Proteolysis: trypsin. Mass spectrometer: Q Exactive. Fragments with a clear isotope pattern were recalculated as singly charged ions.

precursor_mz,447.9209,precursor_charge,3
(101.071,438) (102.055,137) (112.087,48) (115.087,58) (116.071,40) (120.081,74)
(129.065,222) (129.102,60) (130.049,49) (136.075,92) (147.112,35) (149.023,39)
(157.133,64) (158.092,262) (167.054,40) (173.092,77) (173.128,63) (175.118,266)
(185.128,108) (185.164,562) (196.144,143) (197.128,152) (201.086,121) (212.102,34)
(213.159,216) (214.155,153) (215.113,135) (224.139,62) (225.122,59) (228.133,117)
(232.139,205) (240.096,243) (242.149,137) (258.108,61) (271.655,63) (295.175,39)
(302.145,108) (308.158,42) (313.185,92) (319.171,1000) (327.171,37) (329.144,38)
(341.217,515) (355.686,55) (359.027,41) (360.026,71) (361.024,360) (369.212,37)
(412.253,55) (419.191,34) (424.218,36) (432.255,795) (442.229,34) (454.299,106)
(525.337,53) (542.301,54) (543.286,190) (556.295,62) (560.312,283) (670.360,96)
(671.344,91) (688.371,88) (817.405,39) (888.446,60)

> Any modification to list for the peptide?
Modifications to report: none.

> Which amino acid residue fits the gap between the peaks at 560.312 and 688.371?
The peaks are 128.059 apart, matching glutamine (Q) with residue mass 128.059.

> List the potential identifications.
LVQLAEQQLSGR
Match confidence: 99%

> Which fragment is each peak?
{"319.17": "y3", "432.26": "y4", "185.16": "a2", "341.22": "b3", "101.07": "imm Q", "560.31": "y5", "175.12": "y1", "158.09": "y1-NH3", "240.10": "internal EQ-H2O", "213.16": "b2", "232.14": "y2", "543.29": "y5-NH3", "214.16": "internal QL-CO", "102.06": "imm E", "242.15": "internal QL", "215.11": "y2-NH3", "201.09": "internal AE", "228.13": "internal VQ", "302.15": "y3-NH3", "185.13": "internal LA", "454.30": "b4", "670.36": "y6-H2O", "313.19": "internal QLA", "671.34": "y6-NH3", "688.37": "y6", "173.09": "internal AE-CO", "157.13": "internal LA-CO", "271.66": "y5-H2O²⁺", "556.30": "y10-H2O²⁺", "258.11": "internal EQ", "888.45": "y8", "412.25": "internal VQLA", "542.30": "y5-H2O", "525.34": "b5", "112.09": "imm R-NH3", "817.41": "y7", "329.14": "internal AEQ", "442.23": "internal QLAE"}

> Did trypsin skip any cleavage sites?
There are none.